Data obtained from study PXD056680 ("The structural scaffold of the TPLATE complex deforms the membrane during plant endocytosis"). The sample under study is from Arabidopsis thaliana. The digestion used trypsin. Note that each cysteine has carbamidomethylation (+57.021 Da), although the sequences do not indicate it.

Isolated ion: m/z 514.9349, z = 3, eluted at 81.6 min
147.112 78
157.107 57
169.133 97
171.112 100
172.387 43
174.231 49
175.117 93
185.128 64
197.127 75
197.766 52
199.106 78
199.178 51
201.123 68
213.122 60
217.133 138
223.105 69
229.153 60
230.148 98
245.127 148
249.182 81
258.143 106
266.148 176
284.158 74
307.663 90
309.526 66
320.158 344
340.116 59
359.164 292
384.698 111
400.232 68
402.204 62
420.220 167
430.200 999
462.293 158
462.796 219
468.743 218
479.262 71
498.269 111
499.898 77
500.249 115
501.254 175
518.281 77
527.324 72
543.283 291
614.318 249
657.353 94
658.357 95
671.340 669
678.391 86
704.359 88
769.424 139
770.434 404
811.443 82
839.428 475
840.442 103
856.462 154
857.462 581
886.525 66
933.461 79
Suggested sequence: RSDALAGPAPVSTPFG
Estimated confidence: 99%
Mods: none; Elemental formula: C68H107N19O22; Precursor error: -0.6 ppm; Residues whose order the peaks leave open: R1-D3, S12-T13, F15-G16
Ions assigned: int. PV-CO at 169.133 | int. TP-CO at 171.112 | int. AL at 185.128 | int. PV at 197.127 | int. TP at 199.106 | int. PF-CO at 217.133 | y(2) at 223.105 | int. PF at 245.127 | int. PAP at 266.148 | int. PVS at 284.158 | b(6)^2+ at 307.663 | y(3) at 320.158 | b(3) at 359.164 | b(8)^2+ at 384.698 | a(4) at 402.204 | b(9)^2+ at 420.220 | b(4) at 430.200 | b(10)^2+ at 468.743 | b(11)^2+ at 518.281 | b(5) at 543.283 | b(6) at 614.318 | b(7) at 671.340 | y(7) at 704.359 | b(9) at 839.428